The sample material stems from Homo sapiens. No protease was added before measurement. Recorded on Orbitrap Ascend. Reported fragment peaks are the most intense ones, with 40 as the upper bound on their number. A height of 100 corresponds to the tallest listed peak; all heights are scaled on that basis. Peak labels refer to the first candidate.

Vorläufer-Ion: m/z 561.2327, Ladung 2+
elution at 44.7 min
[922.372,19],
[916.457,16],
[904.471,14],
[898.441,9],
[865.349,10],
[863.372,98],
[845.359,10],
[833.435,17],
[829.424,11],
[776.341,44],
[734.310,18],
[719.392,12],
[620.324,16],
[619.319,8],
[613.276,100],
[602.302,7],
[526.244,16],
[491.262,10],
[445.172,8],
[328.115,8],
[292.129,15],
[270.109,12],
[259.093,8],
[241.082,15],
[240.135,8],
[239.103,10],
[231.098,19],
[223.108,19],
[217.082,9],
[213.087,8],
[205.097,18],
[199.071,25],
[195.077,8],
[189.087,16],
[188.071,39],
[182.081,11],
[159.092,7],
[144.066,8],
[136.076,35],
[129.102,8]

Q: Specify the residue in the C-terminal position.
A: Tyrosine (Y).

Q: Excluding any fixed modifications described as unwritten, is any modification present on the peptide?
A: No reportable modification.

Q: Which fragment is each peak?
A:
- y1, 182.081
- y2, 239.103
- y4, 526.244
- y5, 613.276
- y6, 776.341
- y7, 863.372
- b2, 259.093
- y7-H2O, 845.359
- b2-H2O, 241.082
- b3-H2O, 328.115
- b6-H2O, 734.310
- b7-H2O, 865.349
- b8-H2O, 922.372
- a2, 231.098
- int ES-CO, 189.087
- int ES-H2O, 199.071
- int ES, 217.082
- immonium Y, 136.076

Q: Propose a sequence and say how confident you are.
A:
* EESYSRMGY: near certain

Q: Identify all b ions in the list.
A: b2.